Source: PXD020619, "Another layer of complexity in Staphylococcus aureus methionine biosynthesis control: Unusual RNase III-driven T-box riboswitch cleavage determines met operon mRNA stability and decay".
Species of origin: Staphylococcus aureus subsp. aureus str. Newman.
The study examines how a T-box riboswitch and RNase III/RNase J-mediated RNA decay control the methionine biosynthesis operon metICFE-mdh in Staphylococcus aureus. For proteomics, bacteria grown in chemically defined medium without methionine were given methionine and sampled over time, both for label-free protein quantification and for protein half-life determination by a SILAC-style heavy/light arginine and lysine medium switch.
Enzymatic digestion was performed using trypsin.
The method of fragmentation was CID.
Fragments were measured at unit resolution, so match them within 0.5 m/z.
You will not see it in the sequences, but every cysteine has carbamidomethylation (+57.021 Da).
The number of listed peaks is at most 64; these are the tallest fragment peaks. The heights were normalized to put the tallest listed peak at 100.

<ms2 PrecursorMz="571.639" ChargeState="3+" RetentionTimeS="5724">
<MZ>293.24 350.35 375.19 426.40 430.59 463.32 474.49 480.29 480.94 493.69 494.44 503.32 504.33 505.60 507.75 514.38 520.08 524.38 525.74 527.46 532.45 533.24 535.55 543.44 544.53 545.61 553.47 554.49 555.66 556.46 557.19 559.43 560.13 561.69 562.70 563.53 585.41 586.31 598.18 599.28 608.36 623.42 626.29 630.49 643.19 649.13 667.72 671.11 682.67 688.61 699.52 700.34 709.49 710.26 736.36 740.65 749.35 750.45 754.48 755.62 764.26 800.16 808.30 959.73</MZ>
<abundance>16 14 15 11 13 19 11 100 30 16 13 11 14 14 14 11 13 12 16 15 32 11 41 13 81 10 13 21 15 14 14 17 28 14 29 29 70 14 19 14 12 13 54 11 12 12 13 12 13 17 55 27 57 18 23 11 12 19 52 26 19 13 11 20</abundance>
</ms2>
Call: VSYLYQPYNPSILR (high)
PTMs: none; Calculated monoisotopic mass: 1711.8934 Da; Intensity explained: 44%; Cleavages seen: 8 of 13
Peak annotations: 350.35 -> y6 2+ or b3; 426.40 -> b7 2+; 463.32 -> b4; 480.29 -> y8 2+; 507.75 -> b8 2+; 535.55 -> y9-H2O 2+; 544.53 -> y9 2+; 585.41 -> y5; 586.31 -> y5 isotope; 608.36 -> b5-H2O; 626.29 -> y10 2+ or b5; 682.67 -> y11 2+; 699.52 -> y6; 700.34 -> y6 isotope; 754.48 -> b6; 755.62 -> b6 isotope; 764.26 -> y12 2+